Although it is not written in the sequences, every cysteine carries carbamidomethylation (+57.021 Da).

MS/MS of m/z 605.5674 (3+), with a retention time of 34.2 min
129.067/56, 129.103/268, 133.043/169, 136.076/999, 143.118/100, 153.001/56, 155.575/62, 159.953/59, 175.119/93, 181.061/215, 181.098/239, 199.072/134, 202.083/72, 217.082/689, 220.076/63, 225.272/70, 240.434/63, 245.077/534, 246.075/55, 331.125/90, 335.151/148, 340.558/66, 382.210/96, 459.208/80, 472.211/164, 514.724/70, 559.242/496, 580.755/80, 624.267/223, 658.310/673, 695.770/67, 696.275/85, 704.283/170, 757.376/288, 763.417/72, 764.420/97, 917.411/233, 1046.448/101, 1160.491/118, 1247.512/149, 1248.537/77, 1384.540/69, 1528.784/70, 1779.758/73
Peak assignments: 175.119 = y1 +R | 335.151 = y2 +C | 472.211 = y3 +H | 559.242 = y4 +S | 658.310 = y5 +V | 757.376 = y6 +V | 917.411 = y7 +C | 459.208 = y7²⁺ | 1046.448 = y8 +E | 1160.491 = y9 +N | 580.755 = y9²⁺ | 624.267 = y10²⁺ +S | 704.283 = y11²⁺ +C | 245.077 = b2 +DE | 514.724 = y8-H2O²⁺ | 695.770 = y11-NH3²⁺ | 217.082 = a2 | 202.083 = int(SN) | 331.125 = int(SNE) | 133.043 = immonium C(cam) | 136.076 = immonium Y | 696.275 = y11-NH3²⁺ isotope
Sequence: DEYCSNECVVSHCR, probability 99%
Chemical formula: C70H107N23O28S3
Mass error: -0.8 ppm
Protein match: TOX high mobility group box family member 3-like isoform X1 (LOC113506970, A0A7E5WZG3)
Taxon: Trichoplusia ni
Measured neutral mass: 1813.680 Da
Residues the ladder does not order: D1-E2

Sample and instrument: Sample species: Trichoplusia ni. Sample details: strain: High Five cells; material: purified recombinant human UBR4/KCMF1/CALM1 complex with copurified insect proteins; extract: HisTrap affinity and size-exclusion purification. The digestion used Asp-N. Fragmentation: HCD; instrument: Orbitrap Exploris 480.